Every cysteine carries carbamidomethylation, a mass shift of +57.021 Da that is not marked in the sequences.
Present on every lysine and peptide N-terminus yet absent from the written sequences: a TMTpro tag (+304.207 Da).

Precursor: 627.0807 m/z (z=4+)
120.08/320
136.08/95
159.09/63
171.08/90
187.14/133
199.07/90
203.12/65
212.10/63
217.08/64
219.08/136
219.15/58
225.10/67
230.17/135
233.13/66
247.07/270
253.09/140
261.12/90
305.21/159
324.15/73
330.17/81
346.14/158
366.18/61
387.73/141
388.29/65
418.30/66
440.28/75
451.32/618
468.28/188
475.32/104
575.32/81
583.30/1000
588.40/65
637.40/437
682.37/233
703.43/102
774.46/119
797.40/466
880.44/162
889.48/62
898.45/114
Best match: YDVDTLDMVFLDHWK [firm]
Formula: C104[13C]14H175N21[15N]4O32S
Monoisotopic mass: 2504.2907 Da
Mass error: +1.2 ppm
Share of listed intensity explained: 83%
Order not shown by the fragments: L6-V9, F10-L11
Peaks accounted for:
451.32,y1+
637.40,y2+
774.46,y3+
387.73,y3++
889.48,y4+
575.32,y6++
468.28,b1+
583.30,b2+
682.37,b3+
797.40,b4+
898.45,b5+
880.44,b5-H2O+
440.28,a1+
199.07,internal-DT-H2O
217.08,internal-DT
219.08,internal-DM-CO
225.10,internal-DH-CO
247.07,internal-DM
253.09,internal-DH
324.15,internal-HW
330.17,internal-DTL
346.14,internal-DMV
366.18,internal-LDH
120.08,immonium F
136.08,immonium Y
159.09,immonium W
305.21,cleaved tag

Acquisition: The sample was obtained from Rattus norvegicus. Tissue lysed in RIPA buffer with inhibitors; SP3 digestion with trypsin; TMTpro 16-plex labelling; two fractions; nano-LC (UltiMate 3000, NanoMate ESI) on Q Exactive HF, top-15 data-dependent acquisition. Sample conditions: strain: Wistar (RjHan:WI), male; material: liver; fraction: 1. Protease: trypsin. MS instrument: Q Exactive HF | fragmentation: HCD.